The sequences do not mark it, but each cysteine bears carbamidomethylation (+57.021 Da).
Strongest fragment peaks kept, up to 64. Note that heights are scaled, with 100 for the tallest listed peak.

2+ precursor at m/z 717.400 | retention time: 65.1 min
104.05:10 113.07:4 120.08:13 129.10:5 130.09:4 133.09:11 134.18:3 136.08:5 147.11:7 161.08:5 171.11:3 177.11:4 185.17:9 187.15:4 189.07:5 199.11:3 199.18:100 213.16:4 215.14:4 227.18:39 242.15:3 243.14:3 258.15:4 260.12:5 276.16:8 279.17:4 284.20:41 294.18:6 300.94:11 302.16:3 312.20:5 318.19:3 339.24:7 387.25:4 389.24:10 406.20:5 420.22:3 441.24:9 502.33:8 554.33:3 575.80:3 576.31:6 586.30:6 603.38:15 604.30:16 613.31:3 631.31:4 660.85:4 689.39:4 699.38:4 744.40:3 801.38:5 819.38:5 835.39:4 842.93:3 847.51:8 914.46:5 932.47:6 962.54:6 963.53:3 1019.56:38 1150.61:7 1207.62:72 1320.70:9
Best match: ILGMGDMLTLIEK
Reliability: confident
Could also be: none close
PTMs: none | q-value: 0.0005 | Residues the ladder does not order: M7-L8
Explained peaks:
- imm. M, 104.05
- y1-H2O, 129.10
- y1-NH3, 130.09
- y1, 147.11
- internal GM-CO, 161.08
- internal LG, 171.11
- internal LT-CO, 187.15
- internal GM, 189.07
- a2, 199.18
- internal LT, 215.14
- b2, 227.18
- internal IE, 243.14
- y2-H2O, 258.15
- y2, 276.16
- b3, 284.20
- internal LGM, 302.16
- y3, 389.24
- y4, 502.33
- y10++, 575.80
- y5, 603.38
- y12++, 660.85
- y7, 847.51
- b9-H2O, 914.46
- b9, 932.47
- y8, 962.54
- y9, 1019.56
- y10, 1150.61
- y11, 1207.62
- y12, 1320.70

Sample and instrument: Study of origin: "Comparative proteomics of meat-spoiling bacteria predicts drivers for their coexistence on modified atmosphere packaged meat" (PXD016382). The sample: material: bacterial cells; medium: meat simulation medium; time: exponential growth phase. Proteins were proteolysed with trypsin. Acquisition details: instrument Q Exactive HF-X, fragmentation HCD.